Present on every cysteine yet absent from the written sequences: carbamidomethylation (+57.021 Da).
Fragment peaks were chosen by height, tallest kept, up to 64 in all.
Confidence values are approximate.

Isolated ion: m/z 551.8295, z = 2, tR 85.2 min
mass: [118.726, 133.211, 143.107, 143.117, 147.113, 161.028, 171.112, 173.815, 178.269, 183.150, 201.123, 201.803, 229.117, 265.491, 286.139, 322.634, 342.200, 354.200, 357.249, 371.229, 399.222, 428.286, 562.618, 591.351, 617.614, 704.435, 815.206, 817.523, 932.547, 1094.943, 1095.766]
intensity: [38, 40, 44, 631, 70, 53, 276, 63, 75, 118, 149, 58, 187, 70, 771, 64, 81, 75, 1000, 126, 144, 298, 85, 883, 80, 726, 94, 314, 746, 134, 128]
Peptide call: GLDLIYAPIK, 99%
Molecular formula: C53H87N11O14
Monoisotopic mass: 1101.6434 Da
Error: +1.0 ppm
Bonds covered: 7 of 9
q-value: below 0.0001
Measured neutral mass: 1101.644 Da
Order not shown by the fragments: G1-L2, P8-I9
What each peak is:
| m/z | ion |
|---|---|
| 147.113 | y1 |
| 357.249 | y3 |
| 428.286 | y4 |
| 591.351 | y5 |
| 704.435 | y6 |
| 817.523 | y7 |
| 932.547 | y8 |
| 171.112 | b2 |
| 286.139 | b3 |
| 399.222 | b4 |
| 143.117 | a2 |
| 371.229 | a4 |
| 201.123 | internal LD-CO |
| 229.117 | internal LD |
| 342.200 | internal LDL |

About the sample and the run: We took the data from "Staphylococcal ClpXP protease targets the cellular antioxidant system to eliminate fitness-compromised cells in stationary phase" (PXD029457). Organism of origin: Staphylococcus aureus. The protein sample was treated with trypsin for digestion. Acquired on Orbitrap Fusion Lumos.